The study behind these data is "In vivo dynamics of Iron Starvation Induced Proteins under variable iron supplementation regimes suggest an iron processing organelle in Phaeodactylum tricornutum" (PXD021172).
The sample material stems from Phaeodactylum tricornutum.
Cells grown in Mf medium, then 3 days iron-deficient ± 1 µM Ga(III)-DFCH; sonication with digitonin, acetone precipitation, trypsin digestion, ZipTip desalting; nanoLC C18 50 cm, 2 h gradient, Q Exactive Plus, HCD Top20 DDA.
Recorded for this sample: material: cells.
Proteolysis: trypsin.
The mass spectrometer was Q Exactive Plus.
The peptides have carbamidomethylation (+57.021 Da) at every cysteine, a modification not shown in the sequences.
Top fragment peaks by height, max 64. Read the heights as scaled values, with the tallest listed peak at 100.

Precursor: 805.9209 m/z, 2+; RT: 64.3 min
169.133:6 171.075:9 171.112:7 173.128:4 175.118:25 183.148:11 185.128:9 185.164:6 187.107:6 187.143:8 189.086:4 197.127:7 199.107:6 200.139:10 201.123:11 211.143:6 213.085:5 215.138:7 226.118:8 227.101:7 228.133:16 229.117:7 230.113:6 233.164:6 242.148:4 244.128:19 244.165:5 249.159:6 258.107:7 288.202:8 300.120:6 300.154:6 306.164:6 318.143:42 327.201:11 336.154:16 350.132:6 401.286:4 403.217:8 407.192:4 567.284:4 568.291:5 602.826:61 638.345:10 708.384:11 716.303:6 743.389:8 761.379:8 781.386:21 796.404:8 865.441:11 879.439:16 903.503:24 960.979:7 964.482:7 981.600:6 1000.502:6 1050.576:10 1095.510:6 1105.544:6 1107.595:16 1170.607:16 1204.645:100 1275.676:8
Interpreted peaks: y1 at 175.12; y2 at 288.20; y3 at 401.29; y8 at 903.50; y9 at 1050.58; y10 at 1107.60; y11 at 1204.65; y11²⁺ at 602.83; y12 at 1275.68; y12²⁺ at 638.35; b2 at 189.09; b3 at 336.15; b4 at 407.19; b2-H2O at 171.08; b3-H2O at 318.14; internal AI at 185.13; internal APG at 226.12
Putative peptide: STFAPGFGCTAILLR, confident, 99%
PTMs: only the fixed ones | Chemical formula: C73H115N19O20S | Bonds covered: 9 of 14 | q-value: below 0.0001 | Protein: MIF4G-like type 1 domain-containing protein (PHATRDRAFT_44773, B7FVL2) | Organism: Phaeodactylum tricornutum | Order not fixed by the main ion series: S1-T2, G8-I12